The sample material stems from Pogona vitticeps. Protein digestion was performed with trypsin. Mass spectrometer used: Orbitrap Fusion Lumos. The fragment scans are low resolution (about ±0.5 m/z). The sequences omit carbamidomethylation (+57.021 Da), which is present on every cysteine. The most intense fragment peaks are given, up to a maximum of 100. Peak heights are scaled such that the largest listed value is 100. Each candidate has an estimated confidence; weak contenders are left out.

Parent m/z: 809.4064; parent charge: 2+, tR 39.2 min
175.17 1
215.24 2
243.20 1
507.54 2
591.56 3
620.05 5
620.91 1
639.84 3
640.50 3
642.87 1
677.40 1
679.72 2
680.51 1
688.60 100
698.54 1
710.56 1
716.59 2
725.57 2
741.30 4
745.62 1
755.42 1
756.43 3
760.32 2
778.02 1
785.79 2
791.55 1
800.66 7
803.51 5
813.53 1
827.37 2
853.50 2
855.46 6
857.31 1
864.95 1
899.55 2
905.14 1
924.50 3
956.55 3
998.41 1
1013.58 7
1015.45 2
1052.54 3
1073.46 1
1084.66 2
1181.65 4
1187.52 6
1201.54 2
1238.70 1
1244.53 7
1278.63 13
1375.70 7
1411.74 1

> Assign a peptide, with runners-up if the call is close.
ELPPEQAQYCVKR
Confidence in the match: high
Close rivals: none found

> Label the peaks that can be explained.
- 175.17: y1
- 725.57: y5
- 853.50: y6
- 924.50: y7
- 1052.54: y8
- 1181.65: y9
- 591.56: y9^2
- 1278.63: y10
- 639.84: y10^2
- 1375.70: y11
- 688.60: y11^2
- 800.66: precursor-H2O^2